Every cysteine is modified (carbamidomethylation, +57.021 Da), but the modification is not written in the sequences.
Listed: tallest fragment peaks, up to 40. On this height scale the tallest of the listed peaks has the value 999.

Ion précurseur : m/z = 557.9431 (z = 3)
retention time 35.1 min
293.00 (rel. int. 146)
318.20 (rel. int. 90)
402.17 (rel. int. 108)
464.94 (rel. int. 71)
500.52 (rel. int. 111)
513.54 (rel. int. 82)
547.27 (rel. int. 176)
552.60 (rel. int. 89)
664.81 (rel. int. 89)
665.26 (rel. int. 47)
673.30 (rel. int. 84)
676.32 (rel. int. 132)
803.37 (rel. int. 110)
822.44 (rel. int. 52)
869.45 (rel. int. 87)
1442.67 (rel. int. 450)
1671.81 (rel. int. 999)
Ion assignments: 664.81 y(10)-NH3++ | 673.30 y(10)++ | 803.37 y(6)+ | 869.45 b(7)+ | 1442.67 y(11)+ | 1671.81 p+
Possible sequences:
1) TKPREEQYNSTYR - 90%
Molecular formula: C71H110N22O25; Calculated monoisotopic mass: 1670.8012 Da; Explained intensity: 62%; Cleavages seen: 3 of 12; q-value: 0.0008; Measured neutral mass: 1670.807 Da; Order not fixed by the main ion series: T1-K2, R4-Q7, Y8-R13

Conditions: The peptides result from digestion with trypsin. Source instrument: Q Exactive.